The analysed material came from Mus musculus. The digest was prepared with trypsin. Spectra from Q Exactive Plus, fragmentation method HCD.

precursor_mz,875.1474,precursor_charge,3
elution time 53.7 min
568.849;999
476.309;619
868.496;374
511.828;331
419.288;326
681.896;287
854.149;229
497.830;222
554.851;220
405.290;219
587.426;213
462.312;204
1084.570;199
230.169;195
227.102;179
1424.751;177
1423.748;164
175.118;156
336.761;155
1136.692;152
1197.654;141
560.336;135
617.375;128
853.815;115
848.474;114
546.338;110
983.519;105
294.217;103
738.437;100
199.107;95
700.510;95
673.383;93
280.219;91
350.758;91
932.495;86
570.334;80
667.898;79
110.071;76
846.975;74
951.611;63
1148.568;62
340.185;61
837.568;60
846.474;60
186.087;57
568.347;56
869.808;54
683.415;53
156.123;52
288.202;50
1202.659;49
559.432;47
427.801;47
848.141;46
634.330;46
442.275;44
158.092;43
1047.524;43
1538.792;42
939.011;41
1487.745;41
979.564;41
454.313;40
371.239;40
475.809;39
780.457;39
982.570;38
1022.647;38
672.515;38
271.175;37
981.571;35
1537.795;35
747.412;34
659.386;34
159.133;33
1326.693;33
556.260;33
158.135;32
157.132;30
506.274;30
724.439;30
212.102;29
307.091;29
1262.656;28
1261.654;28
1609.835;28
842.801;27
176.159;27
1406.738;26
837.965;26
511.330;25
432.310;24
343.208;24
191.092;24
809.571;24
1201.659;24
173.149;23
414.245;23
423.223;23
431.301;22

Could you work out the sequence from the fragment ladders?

Taking the precursor at m/z 875.1474 with its charge of 3+, we get a neutral mass of 2622.420 Da.

y fragments, read from the C-terminus, starting with one water and one proton (19.018):
y1 175.118: +156.100 = R
y2 288.202: +113.084 = L/I
y4 506.274: +218.072 = a gap that fits A + M(+15.99), or M + S (order open)
y5 634.330: +128.056 = Q
y6 747.412: +113.082 = L/I
y8 932.495: +185.083 = a gap that fits A + N, or G + Q (order open)
y9 1047.524: +115.029 = D
y10 1148.568: +101.044 = T
y11 1261.654: +113.086 = L/I
y13 1487.745: +226.091 = a gap that fits E + P (order open)
Step from the final y ion to the whole peptide (MH+): 1135.68 = an unresolved gap

We read the b series from the N-terminus, starting from a proton (1.007):
b1 587.426: +586.419 = K(+229.16) with the terminal +229.16
b2 700.510: +113.084 = L/I
b3 837.568: +137.058 = H
b4 951.611: +114.043 = N
b5 1022.647: +71.036 = A
b6 1136.692: +114.045 = N

So far the sequence reads [+229.1629]-K[+229.1629]LHNAN<226.091>LTD<185.083>LQ<218.072>LR, with masses in place of the unread parts. L = Leu or Ile.

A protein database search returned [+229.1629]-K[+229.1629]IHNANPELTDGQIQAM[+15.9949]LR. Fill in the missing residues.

PE accounts for the 226.091 gap (calc. 226.095).
GQ accounts for the 185.083 gap (calc. 185.080).
AM[+15.9949] accounts for the 218.072 gap (calc. 218.073).
The peptide's calculated mass is 2622.432 Da.

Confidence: 99%
Fragment annotation: 175.118 = y1 | 288.202 = y2 | 506.274 = y4 | 634.330 = y5 | 747.412 = y6 | 932.495 = y8 | 1047.524 = y9 | 1148.568 = y10 | 1261.654 = y11 | 1487.745 = y13 | 587.426 = b1 | 294.217 = b1^2+ | 700.510 = b2 | 350.758 = b2^2+ | 837.568 = b3 | 419.288 = b3^2+ | 951.611 = b4 | 476.309 = b4^2+ | 1022.647 = b5 | 511.828 = b5^2+ | 1136.692 = b6 | 568.849 = b6^2+ | 617.375 = b7^2+ | 681.896 = b8^2+ | 738.437 = b9^2+ | 846.474 = b11^2+ | 939.011 = b13^2+ | 158.092 = y1-NH3 | 271.175 = y2-NH3 | 371.239 = y3-CH4SO | 442.275 = y4-CH4SO | 570.334 = y5-CH4SO | 683.415 = y6-CH4SO | 868.496 = y8-CH4SO | 983.519 = y9-CH4SO | 1084.570 = y10-CH4SO | 1197.654 = y11-CH4SO | 1326.693 = y12-CH4SO | 1423.748 = y13-CH4SO | 1537.795 = y14-CH4SO | 560.336 = b6-NH3^2+ | 673.383 = b8-NH3^2+ | 837.965 = b11-NH3^2+ | 559.432 = a1 | 672.515 = a2 | 809.571 = a3 | 853.815 = parent-CH4SO^3+ | 186.087 = int. NA | 199.107 = int. PE-CO | 212.102 = int. NP | 227.102 = int. PE | 340.185 = int. PEL | 556.260 = int. PELTD | 110.071 = imm H | 230.169 = intact tag | 846.975 = b11^2+ M+1 | 854.149 = parent-CH4SO^3+ M+1 | 1262.656 = y11 M+1 | 1424.751 = y13-CH4SO M+1 | 1538.792 = y14-CH4SO M+1